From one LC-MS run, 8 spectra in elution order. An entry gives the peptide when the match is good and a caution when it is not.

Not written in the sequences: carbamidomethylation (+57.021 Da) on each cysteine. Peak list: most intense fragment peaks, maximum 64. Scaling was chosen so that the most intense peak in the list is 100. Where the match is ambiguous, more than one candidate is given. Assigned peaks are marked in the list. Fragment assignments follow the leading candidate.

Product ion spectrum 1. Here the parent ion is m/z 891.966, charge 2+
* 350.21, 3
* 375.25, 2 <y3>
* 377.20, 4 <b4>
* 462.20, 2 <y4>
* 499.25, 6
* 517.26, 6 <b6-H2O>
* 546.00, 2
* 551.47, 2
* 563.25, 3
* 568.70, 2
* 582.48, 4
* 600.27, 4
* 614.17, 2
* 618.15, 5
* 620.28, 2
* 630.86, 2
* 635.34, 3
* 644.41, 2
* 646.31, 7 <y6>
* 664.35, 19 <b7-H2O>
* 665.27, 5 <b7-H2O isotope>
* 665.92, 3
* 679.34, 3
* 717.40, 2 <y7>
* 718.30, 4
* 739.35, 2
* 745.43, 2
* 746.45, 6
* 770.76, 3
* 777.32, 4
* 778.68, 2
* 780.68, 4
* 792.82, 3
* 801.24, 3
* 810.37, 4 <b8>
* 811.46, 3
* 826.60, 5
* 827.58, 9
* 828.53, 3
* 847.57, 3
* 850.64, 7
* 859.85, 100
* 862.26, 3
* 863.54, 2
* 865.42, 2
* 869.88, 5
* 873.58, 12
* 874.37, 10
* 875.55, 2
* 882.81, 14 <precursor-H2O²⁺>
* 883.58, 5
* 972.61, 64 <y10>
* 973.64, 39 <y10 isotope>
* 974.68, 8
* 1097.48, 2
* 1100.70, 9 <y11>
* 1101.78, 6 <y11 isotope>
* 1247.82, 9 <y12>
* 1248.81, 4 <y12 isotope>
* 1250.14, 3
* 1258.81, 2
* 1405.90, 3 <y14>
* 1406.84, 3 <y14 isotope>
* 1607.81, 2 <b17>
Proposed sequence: TGAM(ox)GTFKPGTAALSISR isolated at M+1
Confidence: 99%

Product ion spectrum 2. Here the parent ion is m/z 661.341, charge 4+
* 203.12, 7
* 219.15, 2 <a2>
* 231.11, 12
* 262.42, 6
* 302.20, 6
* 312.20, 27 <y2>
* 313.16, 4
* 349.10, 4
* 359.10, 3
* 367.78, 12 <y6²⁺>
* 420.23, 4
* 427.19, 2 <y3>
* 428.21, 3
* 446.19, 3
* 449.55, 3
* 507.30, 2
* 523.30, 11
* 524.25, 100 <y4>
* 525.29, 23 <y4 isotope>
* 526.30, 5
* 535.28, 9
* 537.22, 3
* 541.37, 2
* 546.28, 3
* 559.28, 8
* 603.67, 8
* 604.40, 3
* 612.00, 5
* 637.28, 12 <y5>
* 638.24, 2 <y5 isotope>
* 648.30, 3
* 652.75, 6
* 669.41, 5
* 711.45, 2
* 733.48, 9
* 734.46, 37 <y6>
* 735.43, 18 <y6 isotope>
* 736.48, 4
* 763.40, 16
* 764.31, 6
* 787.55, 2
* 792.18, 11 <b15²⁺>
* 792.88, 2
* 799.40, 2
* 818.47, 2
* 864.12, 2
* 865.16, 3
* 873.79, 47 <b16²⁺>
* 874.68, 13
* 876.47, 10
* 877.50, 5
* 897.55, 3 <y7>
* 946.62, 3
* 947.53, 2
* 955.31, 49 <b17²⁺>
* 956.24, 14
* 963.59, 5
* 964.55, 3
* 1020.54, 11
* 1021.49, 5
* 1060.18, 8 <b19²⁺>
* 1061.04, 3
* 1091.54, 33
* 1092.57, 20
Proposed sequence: FVTALKEEHQVGSGVYYPIPN(deam)HR
Confidence: 80%
Alternative assignments: FVTALKEEHQVGSGVYYPIPNHR(cit), probability 5%

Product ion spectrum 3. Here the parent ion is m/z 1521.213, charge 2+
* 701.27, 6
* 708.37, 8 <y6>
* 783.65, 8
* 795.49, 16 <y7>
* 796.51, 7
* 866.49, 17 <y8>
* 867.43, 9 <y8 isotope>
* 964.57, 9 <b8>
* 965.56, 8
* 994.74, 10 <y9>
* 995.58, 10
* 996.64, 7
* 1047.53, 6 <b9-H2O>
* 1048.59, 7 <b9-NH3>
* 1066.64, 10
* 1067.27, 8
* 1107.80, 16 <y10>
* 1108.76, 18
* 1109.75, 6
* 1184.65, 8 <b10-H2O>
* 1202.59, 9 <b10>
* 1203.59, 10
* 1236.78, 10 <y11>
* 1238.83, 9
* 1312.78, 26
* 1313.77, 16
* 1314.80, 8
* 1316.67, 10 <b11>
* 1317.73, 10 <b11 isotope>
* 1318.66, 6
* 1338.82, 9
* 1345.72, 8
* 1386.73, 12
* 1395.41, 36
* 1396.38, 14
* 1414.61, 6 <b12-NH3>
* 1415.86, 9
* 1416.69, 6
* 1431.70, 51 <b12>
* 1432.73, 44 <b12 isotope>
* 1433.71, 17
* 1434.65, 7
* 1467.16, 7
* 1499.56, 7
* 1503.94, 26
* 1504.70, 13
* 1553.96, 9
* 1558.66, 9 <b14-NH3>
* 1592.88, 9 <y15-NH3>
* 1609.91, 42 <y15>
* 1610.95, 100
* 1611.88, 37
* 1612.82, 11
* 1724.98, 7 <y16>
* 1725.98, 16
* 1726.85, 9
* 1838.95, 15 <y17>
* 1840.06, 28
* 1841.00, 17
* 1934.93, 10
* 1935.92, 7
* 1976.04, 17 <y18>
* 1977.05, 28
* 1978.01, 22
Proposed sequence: HDVNAYTYTHNDGSQTELQASYASVLR isolated at M+1
Confidence: 45%
Alternative assignments: HDVN(deam)AYTYTHNDGSQTELQASYASVLR, probability 20%; HDVNAYTYTHNDGSQ(deam)TELQASYASVLR, probability 10%; HDVNAYTYTHNDGSQTELQ(deam)ASYASVLR, probability 10%

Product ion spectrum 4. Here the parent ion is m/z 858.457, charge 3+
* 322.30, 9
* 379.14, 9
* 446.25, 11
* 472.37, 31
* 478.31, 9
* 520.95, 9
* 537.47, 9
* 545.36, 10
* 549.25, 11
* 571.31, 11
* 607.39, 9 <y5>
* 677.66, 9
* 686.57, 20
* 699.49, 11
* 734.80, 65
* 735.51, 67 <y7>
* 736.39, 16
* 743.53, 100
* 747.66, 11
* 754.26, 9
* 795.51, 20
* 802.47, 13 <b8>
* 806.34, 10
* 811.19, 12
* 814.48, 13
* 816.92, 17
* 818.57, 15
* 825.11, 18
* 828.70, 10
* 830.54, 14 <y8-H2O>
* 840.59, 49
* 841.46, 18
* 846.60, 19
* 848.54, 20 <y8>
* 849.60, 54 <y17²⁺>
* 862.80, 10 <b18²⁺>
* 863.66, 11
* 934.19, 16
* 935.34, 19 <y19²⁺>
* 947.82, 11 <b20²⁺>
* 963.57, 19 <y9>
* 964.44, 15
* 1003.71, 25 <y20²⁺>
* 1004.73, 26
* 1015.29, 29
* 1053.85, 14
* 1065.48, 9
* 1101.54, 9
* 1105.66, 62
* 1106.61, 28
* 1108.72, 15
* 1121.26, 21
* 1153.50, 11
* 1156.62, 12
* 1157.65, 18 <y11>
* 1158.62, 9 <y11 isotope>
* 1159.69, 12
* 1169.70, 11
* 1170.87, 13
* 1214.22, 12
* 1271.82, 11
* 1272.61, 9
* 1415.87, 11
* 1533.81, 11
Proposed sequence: GPIAQVHVANSGAVLGHDLGATTMVR isolated at M+2
Confidence: 80%
Alternative assignments: GPIAQVHVAN(deam)SGAVLGHDLGATTMVR isolated at M+1, probability 10%

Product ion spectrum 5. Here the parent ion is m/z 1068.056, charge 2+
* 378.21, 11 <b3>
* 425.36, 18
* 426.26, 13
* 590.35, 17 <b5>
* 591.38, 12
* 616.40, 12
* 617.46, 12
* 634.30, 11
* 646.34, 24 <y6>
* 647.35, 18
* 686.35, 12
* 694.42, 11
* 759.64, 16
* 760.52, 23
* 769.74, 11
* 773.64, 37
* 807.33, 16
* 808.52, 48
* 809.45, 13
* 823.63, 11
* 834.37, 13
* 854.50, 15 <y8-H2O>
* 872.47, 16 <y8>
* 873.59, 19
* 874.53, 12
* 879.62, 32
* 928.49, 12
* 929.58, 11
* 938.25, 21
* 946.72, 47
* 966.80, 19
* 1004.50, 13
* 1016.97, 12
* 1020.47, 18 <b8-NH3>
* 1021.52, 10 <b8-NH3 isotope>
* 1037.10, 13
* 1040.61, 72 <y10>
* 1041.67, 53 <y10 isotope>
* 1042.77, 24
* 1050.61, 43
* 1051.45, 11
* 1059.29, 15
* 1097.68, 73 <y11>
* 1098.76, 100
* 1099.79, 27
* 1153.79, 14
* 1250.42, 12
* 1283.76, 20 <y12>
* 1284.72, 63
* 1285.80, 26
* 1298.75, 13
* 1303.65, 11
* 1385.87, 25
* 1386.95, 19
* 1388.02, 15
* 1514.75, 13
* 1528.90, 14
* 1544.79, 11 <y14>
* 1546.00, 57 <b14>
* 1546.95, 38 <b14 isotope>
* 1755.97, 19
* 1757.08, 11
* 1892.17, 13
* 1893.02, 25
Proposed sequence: YVDLVCTWGPALLGHAHPK isolated at M+1
Confidence: 99%

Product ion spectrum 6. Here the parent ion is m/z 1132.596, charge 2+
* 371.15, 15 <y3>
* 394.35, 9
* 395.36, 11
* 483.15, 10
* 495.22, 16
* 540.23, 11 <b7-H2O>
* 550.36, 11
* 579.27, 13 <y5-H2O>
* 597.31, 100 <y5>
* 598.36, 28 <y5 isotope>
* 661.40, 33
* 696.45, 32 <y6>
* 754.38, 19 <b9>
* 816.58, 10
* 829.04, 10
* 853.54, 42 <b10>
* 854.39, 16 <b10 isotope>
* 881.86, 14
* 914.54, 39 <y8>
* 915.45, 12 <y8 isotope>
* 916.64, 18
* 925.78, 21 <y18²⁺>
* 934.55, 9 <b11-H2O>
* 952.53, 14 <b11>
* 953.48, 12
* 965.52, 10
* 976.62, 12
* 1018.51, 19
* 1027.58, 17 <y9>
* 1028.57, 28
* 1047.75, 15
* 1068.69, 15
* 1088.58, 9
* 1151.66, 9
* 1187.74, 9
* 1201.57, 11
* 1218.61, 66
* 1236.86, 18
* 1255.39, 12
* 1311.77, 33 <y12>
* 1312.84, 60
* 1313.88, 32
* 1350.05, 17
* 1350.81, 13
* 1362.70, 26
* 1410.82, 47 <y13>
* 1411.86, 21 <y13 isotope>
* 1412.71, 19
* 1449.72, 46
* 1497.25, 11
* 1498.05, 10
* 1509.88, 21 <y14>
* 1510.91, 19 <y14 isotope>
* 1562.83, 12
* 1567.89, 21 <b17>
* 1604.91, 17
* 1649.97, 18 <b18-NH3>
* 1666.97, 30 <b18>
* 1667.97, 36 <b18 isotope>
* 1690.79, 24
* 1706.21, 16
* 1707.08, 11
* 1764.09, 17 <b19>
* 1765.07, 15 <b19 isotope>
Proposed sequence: AGGEVSGPVVVGQVLSMVPESHK isolated at M+1
Confidence: 99%

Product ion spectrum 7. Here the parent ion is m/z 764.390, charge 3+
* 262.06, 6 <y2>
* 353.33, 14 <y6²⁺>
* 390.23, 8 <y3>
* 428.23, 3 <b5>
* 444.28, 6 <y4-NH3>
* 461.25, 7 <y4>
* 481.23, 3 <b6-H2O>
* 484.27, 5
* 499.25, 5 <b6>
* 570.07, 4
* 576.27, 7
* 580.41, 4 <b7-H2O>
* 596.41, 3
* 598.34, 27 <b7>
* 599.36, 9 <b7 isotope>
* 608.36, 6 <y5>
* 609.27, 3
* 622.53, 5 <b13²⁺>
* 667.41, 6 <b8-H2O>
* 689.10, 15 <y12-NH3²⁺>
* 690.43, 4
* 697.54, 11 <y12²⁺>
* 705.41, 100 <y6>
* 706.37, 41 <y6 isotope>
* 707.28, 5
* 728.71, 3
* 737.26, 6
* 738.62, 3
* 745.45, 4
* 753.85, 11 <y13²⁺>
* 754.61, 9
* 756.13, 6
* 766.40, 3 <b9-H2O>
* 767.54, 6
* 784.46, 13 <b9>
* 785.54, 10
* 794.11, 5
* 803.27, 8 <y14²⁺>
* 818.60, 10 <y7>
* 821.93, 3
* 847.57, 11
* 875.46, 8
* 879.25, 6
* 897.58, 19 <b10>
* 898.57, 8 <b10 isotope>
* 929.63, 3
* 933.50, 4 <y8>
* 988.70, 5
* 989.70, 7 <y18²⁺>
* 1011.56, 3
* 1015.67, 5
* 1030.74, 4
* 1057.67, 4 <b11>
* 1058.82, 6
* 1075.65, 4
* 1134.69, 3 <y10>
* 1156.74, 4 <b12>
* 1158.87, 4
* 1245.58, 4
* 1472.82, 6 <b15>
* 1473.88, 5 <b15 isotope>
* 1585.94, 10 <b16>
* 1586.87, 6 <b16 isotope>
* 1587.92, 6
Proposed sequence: AAGLDAVSVLCVSNDLPFAQSR isolated at M+1
Confidence: 95%

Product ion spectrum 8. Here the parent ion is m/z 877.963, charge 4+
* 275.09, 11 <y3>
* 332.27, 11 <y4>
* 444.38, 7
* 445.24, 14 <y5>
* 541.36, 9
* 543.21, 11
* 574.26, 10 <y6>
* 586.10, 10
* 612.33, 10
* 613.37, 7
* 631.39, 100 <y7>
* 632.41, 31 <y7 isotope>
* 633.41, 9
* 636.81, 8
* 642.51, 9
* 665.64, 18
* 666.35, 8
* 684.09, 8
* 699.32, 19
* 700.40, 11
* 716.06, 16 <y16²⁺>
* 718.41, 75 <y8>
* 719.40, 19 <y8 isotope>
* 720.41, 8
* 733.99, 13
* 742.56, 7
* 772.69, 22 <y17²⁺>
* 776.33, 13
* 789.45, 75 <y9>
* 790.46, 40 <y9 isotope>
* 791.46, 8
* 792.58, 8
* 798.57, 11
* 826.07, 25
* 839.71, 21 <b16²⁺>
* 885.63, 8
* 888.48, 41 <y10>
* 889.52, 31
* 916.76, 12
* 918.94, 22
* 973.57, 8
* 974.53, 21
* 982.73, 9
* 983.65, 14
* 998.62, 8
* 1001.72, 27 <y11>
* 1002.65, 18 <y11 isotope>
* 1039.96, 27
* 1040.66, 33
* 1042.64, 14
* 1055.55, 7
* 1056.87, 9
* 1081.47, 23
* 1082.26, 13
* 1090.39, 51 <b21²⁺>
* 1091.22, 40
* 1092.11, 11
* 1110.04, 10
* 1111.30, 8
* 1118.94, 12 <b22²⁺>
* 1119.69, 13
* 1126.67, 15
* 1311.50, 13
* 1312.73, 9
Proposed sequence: VVVPTTEAMHTLGEVLASELTGGDVIVASGELGAGK isolated at M+1
Confidence: 90%

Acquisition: This one is from Cutibacterium granulosum DSM 20700. The enzyme used for digestion was trypsin. How were the spectra acquired? On Orbitrap Fusion Lumos, using CID. Low-resolution MS/MS; allow 0.5 m/z on fragment masses.